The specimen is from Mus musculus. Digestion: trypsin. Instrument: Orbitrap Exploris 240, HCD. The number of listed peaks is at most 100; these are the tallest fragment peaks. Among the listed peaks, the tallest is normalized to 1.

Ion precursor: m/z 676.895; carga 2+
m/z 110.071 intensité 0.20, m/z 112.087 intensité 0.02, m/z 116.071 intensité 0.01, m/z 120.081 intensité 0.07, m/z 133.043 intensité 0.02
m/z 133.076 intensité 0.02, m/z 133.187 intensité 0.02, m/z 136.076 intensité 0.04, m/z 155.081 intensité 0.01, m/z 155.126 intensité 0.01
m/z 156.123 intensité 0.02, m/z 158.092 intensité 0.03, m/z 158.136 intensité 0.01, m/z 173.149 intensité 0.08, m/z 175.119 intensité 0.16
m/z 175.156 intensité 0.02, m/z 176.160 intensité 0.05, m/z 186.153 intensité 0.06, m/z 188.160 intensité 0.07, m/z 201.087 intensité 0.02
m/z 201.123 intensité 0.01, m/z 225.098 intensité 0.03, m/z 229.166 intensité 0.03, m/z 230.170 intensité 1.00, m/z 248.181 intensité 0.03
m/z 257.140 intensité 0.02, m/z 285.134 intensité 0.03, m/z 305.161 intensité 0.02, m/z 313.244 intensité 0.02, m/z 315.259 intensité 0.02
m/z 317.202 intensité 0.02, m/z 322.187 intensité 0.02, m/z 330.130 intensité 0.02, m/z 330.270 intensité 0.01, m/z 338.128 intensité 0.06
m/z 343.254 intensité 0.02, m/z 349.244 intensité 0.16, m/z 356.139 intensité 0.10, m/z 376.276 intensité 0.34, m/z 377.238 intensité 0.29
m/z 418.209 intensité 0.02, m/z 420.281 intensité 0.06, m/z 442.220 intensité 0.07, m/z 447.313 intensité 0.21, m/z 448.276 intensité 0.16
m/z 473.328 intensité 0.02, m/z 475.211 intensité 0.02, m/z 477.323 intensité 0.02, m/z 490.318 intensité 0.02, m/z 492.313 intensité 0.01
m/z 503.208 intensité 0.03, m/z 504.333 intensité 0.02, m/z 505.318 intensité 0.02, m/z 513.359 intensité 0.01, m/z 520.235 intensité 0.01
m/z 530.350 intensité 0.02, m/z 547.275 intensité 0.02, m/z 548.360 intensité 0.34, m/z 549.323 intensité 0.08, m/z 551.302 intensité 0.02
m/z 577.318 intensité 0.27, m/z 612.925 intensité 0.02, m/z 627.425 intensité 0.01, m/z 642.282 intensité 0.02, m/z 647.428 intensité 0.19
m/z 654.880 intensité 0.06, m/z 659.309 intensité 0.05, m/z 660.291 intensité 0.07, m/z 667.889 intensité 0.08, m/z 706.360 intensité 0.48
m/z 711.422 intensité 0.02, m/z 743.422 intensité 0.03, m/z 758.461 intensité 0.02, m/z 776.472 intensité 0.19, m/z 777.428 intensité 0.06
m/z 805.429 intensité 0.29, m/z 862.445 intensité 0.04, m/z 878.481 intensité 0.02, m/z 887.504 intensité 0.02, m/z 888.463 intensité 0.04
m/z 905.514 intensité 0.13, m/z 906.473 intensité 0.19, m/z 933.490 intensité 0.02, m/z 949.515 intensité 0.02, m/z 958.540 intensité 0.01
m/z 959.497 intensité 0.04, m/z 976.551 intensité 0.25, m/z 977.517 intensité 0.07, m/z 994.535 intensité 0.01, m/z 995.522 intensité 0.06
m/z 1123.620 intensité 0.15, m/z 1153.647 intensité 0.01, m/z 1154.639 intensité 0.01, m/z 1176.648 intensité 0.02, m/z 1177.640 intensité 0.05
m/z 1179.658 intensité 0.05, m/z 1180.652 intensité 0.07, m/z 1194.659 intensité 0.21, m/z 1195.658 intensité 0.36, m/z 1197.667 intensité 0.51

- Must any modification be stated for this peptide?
  Yes. On the peptide: a TMT 6/10/11-plex tag on the N-terminus and a TMT 6/10/11-plex tag on K8.

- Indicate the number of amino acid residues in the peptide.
  8 residues.

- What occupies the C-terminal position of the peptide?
  It is lysine (K).

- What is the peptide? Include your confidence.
  [TMT6plex]-FAEEVTAK[TMT6plex] - almost certain

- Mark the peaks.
  tag ion (230.170); b4 (706.360); y3 (548.360); y1 (376.276); b5 (805.429); b1 (377.238); b3 (577.318); y7 (976.551); y2 (447.313); y5 (776.472); b6 (906.473); y4 (647.428); b2 (448.276); a1 (349.244); y6 (905.514); prec-H2O^2 (667.889); a3 (549.323); b7 (977.517); imm. F (120.081); a2 (420.281); b7-H2O (959.497); b6-H2O (888.463); int AE (201.087); y3-H2O (530.350); int AEE (330.130); y6-H2O (887.504); y5-H2O (758.461); a6 (878.481); a7 (949.515); y7-H2O (958.540); int VT (201.123)